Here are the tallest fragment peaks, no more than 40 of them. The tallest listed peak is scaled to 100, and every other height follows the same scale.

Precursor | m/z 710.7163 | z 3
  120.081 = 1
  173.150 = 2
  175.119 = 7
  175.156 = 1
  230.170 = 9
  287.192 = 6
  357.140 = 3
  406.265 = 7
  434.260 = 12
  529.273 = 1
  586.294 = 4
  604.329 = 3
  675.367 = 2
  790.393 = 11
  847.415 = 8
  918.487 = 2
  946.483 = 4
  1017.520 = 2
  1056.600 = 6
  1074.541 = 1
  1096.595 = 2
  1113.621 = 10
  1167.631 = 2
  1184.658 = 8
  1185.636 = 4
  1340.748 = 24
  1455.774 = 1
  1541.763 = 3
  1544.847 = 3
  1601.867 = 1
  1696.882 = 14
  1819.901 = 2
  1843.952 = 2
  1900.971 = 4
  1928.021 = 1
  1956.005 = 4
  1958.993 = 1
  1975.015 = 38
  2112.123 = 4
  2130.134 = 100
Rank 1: [TMT6plex]-GFP[Oxidation]GADGVAGP[Oxidation]K[TMT6plex]GPAGER (confidence 0.75)
Measured neutral mass: 2129.127 Da
What each peak is:
  120.081 = 1 <F immonium>
  173.150 = 2 <?>
  175.119 = 7 <y1+>
  175.156 = 1 <?>
  230.170 = 9 <tag ion>
  287.192 = 6 <b1+>
  357.140 = 3 <int(P[Oxidation]GAD)>
  406.265 = 7 <a2+>
  434.260 = 12 <b2+>
  529.273 = 1 <y5+>
  586.294 = 4 <y6+>
  604.329 = 3 <b4+>
  675.367 = 2 <b5+>
  790.393 = 11 <b6+>
  847.415 = 8 <b7+>
  918.487 = 2 <a8+>
  946.483 = 4 <b8+>
  1017.520 = 2 <b9+>
  1056.600 = 6 <y8+>
  1074.541 = 1 <b10+>
  1096.595 = 2 <y9-NH3+>
  1113.621 = 10 <y9+>
  1167.631 = 2 <y10-NH3+>
  1184.658 = 8 <y10+>
  1185.636 = 4 <?>
  1340.748 = 24 <y12+>
  1455.774 = 1 <y13+>
  1541.763 = 3 <?>
  1544.847 = 3 <b12+>
  1601.867 = 1 <b13+>
  1696.882 = 14 <y16+>
  1819.901 = 2 <?>
  1843.952 = 2 <y17+>
  1900.971 = 4 <?>
  1928.021 = 1 <a17+>
  1956.005 = 4 <b17+>
  1958.993 = 1 <?>
  1975.015 = 38 <?>
  2112.123 = 4 <?>
  2130.134 = 100 <precursor+>

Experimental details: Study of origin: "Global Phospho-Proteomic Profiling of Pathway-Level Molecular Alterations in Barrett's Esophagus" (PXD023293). The sample analysed here came from Homo sapiens. Experimental condition: material: esophageal biopsy; multiplexed: Barrett's esophagus, paired adjacent normal and non-Barrett's control biopsies. Protease: trypsin. MS instrument: Q Exactive HF-X. These are deconvoluted peaks, so an ion of higher charge, the precursor included, can appear at its 1+ m/z.